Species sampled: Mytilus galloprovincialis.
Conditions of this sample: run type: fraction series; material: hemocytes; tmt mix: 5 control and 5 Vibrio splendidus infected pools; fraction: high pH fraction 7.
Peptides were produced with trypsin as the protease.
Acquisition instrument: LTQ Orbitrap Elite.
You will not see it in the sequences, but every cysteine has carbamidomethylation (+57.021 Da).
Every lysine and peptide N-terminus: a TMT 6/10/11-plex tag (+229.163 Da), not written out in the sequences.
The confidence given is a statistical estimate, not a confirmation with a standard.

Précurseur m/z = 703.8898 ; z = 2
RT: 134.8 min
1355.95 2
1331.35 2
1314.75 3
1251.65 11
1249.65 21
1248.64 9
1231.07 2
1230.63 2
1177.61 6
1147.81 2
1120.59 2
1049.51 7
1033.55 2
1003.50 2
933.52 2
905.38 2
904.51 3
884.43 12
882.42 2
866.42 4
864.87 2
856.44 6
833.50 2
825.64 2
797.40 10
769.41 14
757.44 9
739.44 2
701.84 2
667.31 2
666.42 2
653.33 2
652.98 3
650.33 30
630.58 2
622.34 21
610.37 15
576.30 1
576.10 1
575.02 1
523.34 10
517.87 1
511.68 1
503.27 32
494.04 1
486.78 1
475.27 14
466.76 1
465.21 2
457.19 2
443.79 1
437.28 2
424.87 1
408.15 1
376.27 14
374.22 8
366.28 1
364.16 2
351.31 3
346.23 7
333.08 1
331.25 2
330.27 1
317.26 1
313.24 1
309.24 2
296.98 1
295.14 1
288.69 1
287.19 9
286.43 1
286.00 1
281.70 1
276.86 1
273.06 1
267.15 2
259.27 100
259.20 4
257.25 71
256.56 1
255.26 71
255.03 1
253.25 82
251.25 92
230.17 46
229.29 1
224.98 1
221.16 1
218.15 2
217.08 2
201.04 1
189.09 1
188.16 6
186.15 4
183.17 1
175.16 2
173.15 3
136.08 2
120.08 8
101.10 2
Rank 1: GSEFFSFK
Match probability: 0.99
Mods: only the fixed ones
Formula: C62[13C]8H101N11[15N]2O17
Theoretical neutral mass: 1405.7647 Da
From protein: alanine transaminase (MGAL_10B047857, A0A8B6EIW3)
Position in protein: 281-288
Organism: Mytilus galloprovincialis
Observed mass: 1405.765 Da
Order not shown by the fragments: none
Fragment ions: F immonium at 120.08; tag ion at 230.17; a1 at 259.20; b1 at 287.19; a2 at 346.23; b2 at 374.22; y1 at 376.27; a3 at 475.27; b3 at 503.27; y2 at 523.34; y3 at 610.37; a4 at 622.34; b4 at 650.33; y4 at 757.44; a5 at 769.41; b5 at 797.40; a6 at 856.44; b6-H2O at 866.42; b6 at 884.43; y5 at 904.51; y6 at 1033.55; y7 at 1120.59